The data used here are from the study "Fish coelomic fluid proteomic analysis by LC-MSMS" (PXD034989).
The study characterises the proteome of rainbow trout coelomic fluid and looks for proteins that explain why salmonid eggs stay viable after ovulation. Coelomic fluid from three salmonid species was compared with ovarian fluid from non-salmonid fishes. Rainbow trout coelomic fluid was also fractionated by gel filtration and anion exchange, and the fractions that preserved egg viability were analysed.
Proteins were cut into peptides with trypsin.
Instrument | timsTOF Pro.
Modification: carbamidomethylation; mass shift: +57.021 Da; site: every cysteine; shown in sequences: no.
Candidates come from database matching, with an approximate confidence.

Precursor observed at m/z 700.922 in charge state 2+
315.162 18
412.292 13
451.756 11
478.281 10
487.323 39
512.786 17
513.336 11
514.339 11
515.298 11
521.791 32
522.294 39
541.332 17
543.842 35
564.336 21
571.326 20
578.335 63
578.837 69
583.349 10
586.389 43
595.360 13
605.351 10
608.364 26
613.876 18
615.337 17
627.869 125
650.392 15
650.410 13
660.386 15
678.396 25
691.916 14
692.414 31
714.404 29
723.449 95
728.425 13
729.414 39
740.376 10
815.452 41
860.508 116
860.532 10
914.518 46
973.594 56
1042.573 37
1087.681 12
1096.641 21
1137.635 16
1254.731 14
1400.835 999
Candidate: GKELLHHVQLVK, 99%
Bonds covered: 10 of 11
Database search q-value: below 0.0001
Observed mass: 1399.829 Da
Residues the ladder does not order: G1-K2
Annotated peaks: 1400.835 -> precursor, 627.869 -> b11(2+), 860.508 -> y7, 723.449 -> y6, 578.837 -> b10(2+) isotope, 578.335 -> b10(2+), 973.594 -> y8, 914.518 -> b8, 586.389 -> y5, 815.452 -> b7, 487.323 -> y4, 522.294 -> b9(2+) isotope, 1042.573 -> b9, 543.842 -> y9(2+), 521.791 -> b9(2+), 692.414 -> precursor-NH3(2+), 608.364 -> y10(2+), 678.396 -> b6, 315.162 -> b3, 512.786 -> b9-H2O(2+), 541.332 -> b5, 660.386 -> b6-H2O, 1254.731 -> b11, 691.916 -> precursor-H2O(2+), 513.336 -> a5